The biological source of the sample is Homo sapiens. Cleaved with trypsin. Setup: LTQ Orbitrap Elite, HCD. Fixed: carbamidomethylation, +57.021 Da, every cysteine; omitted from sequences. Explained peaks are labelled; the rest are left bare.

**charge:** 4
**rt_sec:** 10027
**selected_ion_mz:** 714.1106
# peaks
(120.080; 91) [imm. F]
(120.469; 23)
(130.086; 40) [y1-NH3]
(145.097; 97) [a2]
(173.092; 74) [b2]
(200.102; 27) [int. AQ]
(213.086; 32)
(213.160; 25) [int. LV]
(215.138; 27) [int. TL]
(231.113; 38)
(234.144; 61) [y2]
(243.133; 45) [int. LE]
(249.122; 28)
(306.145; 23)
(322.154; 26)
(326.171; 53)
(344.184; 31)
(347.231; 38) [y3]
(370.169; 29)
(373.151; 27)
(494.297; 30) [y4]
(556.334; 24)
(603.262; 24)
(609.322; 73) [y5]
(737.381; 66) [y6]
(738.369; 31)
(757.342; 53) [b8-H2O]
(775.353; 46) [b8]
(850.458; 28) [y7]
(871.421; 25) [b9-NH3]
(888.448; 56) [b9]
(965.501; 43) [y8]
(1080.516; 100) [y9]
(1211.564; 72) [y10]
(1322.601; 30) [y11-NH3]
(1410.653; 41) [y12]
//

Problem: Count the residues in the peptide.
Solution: The peptide has 26 residues.

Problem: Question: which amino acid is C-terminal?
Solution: Lysine, i.e. K.

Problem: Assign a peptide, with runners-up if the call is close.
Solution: TATSANTQLVLETLAQMDDLQDFLSK
Conf.: high, 99%